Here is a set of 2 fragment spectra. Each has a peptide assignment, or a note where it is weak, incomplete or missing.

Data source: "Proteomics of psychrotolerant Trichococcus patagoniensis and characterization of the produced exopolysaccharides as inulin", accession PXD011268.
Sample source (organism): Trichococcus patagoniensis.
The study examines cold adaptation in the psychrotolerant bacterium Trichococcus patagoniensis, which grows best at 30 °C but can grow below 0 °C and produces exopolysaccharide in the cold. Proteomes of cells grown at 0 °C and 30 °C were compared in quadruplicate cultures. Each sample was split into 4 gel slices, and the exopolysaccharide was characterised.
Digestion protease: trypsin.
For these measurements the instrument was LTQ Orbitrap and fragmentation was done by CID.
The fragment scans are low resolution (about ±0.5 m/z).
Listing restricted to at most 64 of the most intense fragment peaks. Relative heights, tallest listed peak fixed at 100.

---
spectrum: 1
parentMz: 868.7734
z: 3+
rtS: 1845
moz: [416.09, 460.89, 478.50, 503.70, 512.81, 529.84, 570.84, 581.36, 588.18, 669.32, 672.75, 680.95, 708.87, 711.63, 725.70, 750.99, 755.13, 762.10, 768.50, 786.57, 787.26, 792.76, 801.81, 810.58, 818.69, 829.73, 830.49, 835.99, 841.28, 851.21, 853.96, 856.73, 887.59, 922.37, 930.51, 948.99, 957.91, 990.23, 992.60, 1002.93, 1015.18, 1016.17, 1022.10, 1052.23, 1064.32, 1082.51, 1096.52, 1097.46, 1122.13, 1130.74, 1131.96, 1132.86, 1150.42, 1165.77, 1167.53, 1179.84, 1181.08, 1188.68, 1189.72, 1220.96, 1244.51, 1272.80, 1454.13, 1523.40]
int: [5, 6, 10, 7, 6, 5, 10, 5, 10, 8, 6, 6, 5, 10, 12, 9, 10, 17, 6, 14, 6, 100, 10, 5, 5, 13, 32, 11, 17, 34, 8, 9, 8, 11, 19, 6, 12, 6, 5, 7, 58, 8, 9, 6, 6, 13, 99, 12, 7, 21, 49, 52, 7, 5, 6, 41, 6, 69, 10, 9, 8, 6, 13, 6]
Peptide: VELAYNAIAHGEGEKFESAQDVVK
Confidence: confident, 99%
Molecular formula: C115H178N30O39
Theoretical neutral mass: 2603.2867 Da
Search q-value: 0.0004
Precursor neutral mass: 2603.298 Da
Residues whose order the peaks leave open: I8-A9, G11-E12, G13-E14, K15-A19, Q20-D21, V22-K24
Ion assignments: y5 (588.18); y12²⁺ (669.32); y21³⁺ (755.13); y14²⁺ (762.10); y22³⁺ (792.76); y15²⁺ (830.49); y23³⁺ (835.99); y17²⁺ (922.37); y18-H2O²⁺ (948.99); y18²⁺ (957.91); y19²⁺ (1015.18); b10 (1082.51); y20²⁺ (1096.52); b21²⁺ (1130.74); y21²⁺ (1131.96); y10 (1150.42); b22²⁺ or y22-H2O²⁺ (1179.84); y22²⁺ (1188.68); b23-H2O²⁺ or b23-NH3²⁺ (1220.96)

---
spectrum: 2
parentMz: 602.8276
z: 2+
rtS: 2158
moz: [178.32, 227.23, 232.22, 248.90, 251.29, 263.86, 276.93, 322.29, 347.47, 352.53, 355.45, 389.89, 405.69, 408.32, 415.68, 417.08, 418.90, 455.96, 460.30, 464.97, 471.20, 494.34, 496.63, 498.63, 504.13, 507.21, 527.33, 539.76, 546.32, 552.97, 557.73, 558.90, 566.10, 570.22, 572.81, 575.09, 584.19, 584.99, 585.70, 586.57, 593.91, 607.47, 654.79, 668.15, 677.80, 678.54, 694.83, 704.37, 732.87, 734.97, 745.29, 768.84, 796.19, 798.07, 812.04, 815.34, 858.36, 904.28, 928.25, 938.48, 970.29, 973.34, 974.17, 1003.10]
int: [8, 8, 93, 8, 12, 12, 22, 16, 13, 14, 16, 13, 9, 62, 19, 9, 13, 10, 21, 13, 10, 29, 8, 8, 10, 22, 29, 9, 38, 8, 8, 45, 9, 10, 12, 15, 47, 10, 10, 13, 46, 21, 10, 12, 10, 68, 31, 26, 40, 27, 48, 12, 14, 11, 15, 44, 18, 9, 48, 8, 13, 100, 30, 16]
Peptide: LYLHAFLDGR
Confidence: likely, 80%
Could also be: IYLHAFLDGR [unlikely, 15%]
Precursor neutral mass: 1203.641 Da
Ion assignments (first sequence): y2 (232.22); a2 (248.90); b2 (276.93); y7²⁺ (408.32); y4 (460.30); y8²⁺ (464.97); b4 (527.33); y9²⁺ (546.32); p-H2O²⁺ (593.91); y6 (678.54); b6 (745.29); y7 (815.34); b7 (858.36); y8 (928.25); b8 (973.34); b8 13C (974.17)